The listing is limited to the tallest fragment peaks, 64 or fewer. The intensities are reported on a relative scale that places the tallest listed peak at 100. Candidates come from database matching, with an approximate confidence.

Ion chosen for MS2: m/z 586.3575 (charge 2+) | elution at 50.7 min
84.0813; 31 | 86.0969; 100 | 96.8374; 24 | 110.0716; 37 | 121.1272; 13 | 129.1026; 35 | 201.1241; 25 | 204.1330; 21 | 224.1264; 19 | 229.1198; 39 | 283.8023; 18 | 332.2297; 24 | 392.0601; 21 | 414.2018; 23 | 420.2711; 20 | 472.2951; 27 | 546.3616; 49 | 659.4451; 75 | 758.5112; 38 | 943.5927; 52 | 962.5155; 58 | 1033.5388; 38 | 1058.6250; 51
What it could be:
1) IN[Deamidated]GQVITIKGK: 99%
Modified residues: deamidation on N2; Precursor mass error: +2.7 ppm; Share of listed intensity explained: 70%; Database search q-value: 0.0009; Order not fixed by the main ion series: G3-Q4, T7-I8, G10-K11
Interpreted peaks: y2 +GK 204.1330, y3 +K 332.2297, y5 +TI 546.3616, y6 +I 659.4451, y7 +V 758.5112, y9 +GQ 943.5927, y9^2+ 472.2951, y10 +N[Deamidated] 1058.6250, b2 +IN[Deamidated] 229.1198, b4 +GQ 414.2018, y1-18 129.1026, a2 201.1241, K-17 immonium 84.0813, L/I immonium 86.0969

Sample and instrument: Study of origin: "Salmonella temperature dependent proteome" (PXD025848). The material is from Salmonella enterica subsp. enterica serovar Typhimurium str. 14028S. Protease for the digest: trypsin. The instrument in this experiment was Q Exactive.